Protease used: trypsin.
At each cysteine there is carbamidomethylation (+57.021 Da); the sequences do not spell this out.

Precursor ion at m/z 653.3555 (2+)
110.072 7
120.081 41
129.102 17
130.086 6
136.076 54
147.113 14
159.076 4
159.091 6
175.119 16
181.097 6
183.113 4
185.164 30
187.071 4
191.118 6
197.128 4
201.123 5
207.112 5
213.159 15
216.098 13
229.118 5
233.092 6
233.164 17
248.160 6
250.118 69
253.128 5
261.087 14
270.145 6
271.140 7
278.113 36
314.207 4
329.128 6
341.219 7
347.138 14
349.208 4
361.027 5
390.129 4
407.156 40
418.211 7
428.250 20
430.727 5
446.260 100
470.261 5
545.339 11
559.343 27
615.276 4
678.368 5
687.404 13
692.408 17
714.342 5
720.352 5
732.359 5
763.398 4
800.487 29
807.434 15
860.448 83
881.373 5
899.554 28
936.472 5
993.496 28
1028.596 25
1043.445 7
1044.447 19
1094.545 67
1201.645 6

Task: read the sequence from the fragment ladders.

At charge 2+, a precursor m/z of 653.3555 gives a neutral mass of 1304.696 Da.

The y ions, taken from the C-terminus, build up from water plus a proton (19.018):
y1 147.113: +128.095 = K
y2 248.160: +101.047 = T
y3 349.208: +101.048 = T
y4 446.260: +97.052 = P
y5 559.343: +113.083 = L/I
y6 687.404: +128.061 = Q
y7 800.487: +113.083 = L/I
y8 899.554: +99.067 = V
y9 1028.596: +129.042 = E
MH+ minus the last y ion: 277.11 = a gap that could be N + Y

Start at 1.007 (a proton) and follow the b series from the N-terminus:
b2 278.113: +277.106 = a gap that could be N + Y
b3 407.156: +129.043 = E
b(n) 860.448: +453.292 = a stretch of undetermined residues

What the steps support is <gap 277.106>EVLQLPTTK; they leave the rest open. L stands for leucine or isoleucine, which have the same mass.

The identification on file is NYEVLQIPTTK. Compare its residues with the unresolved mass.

277.106 = NY (calculated 277.106)
Calculated mass 1304.698 Da; observed 1304.696 Da.

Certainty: firm, 99%
Ions assigned: y1-H2O (129.102), y1-NH3 (130.086), immonium Y (136.076), y1 (147.113), internal VL-CO (185.164), internal EV-CO (201.123), internal VL (213.159), internal EV (229.118), y2 (248.160), a2 (250.118), b2-NH3 (261.087), b2 (278.113), internal VLQ (341.219), y3 (349.208), b3-NH3 (390.129), b3 (407.156), y4-H2O (428.250), y4 (446.260), internal EVLQ (470.261), y5 (559.343), y6 (687.404), y7 (800.487), b7 (860.448), y8 (899.554), y9 (1028.596)